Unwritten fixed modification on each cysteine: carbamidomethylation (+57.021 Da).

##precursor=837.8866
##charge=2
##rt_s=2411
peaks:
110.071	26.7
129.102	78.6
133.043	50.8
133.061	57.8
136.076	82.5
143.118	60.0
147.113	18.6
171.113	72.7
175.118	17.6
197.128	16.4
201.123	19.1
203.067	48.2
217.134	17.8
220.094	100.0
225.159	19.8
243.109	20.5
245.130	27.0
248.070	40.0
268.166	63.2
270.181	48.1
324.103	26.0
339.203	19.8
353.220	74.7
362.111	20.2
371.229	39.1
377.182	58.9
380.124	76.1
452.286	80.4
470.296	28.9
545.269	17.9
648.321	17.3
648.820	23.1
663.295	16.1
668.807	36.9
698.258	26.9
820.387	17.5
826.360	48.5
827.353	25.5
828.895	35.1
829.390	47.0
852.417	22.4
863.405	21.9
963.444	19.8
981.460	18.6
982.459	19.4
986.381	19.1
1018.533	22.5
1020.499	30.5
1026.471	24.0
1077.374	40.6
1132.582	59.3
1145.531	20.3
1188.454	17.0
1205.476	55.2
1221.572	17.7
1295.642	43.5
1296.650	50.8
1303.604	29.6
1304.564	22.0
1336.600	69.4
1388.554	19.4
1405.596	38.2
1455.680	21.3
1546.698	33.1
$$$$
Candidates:
* GLVTVKPCYNYCSN - 0.99
PTMs: only the fixed ones; Molecular formula: C72H111N19O23S2; Error: +2.7 ppm; Explained intensity: 58%; Protein: Glypican-4 (Gpc4, P51655); Protein positions: 259-272; Termini: one end was not made by the enzyme
Ions assigned: 133.043: imm C(cam); 133.061: y1; 136.076: imm Y; 143.118: a2; 171.113: b2; 201.123: int(VT); 203.067: y2-NH3; 220.094: y2; 248.070: int(CS); 270.181: b3; 324.103: int(CY); 353.220: b4-H2O; 362.111: y3-H2O; 371.229: b4; 380.124: y3; 452.286: b5-H2O; 470.296: b5; 648.321: b11++; 648.820: b11++ isotope; 698.258: int(PCYNY); 1018.533: b9; 1077.374: y8; 1132.582: b10; 1188.454: y9-NH3; 1205.476: y9; 1295.642: b11; 1296.650: b11 isotope; 1388.554: y11-NH3; 1405.596: y11; 1455.680: b12

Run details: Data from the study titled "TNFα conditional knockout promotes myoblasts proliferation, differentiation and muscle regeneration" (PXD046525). Sample: Mus musculus. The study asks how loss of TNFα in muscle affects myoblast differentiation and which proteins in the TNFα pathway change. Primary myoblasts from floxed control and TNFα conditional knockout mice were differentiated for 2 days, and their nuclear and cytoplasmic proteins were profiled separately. For digestion, trypsin was used. Measured on Orbitrap Exploris 480 (HCD).